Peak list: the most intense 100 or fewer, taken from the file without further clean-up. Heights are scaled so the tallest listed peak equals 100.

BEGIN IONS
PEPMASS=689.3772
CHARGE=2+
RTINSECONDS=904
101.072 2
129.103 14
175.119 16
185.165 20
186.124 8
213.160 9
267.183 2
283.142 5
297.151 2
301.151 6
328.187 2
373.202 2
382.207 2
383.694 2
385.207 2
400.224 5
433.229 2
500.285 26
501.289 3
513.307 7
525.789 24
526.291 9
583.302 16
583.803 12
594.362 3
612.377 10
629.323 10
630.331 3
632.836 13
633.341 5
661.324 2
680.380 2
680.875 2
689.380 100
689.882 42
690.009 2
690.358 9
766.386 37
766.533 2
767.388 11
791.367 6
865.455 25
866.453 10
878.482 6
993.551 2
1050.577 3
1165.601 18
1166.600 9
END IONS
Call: IVDGKVHEPVER
Probability: 99%
Mods: none | Monoisotopic mass: 1376.7412 Da | Precursor mass error: -1.0 ppm | Cleavages seen: 9 of 11 | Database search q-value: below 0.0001 | Residues whose order the peaks leave open: P9-E11
Peak annotations:
689.380 → prec²⁺
689.882 → prec²⁺ iso1
766.386 → y6
500.285 → y4
865.455 → y7
525.789 → y9²⁺
185.165 → a2
1165.601 → y10
583.302 → y10²⁺
175.119 → y1
632.836 → y11²⁺
583.803 → y10²⁺ iso1
767.388 → y6 iso1
612.377 → b6
866.453 → y7 iso1
629.323 → y5
1166.600 → y10 iso1
526.291 → y9²⁺ iso1
213.160 → b2
186.124 → int. GK
513.307 → b5
301.151 → int. DGK
878.482 → b8
633.341 → y11²⁺ iso1
594.362 → b6-H2O
1050.577 → y9
630.331 → y5 iso1
501.289 → y4 iso1
680.380 → prec-H2O²⁺
328.187 → b3
385.207 → b4
993.551 → y8
383.694 → y6²⁺
433.229 → y7²⁺

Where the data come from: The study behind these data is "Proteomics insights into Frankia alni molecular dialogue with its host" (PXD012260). The sample was taken from Frankia alni ACN14a. The sample: strain: ACN14a. Digestion: trypsin. Source instrument: Q Exactive.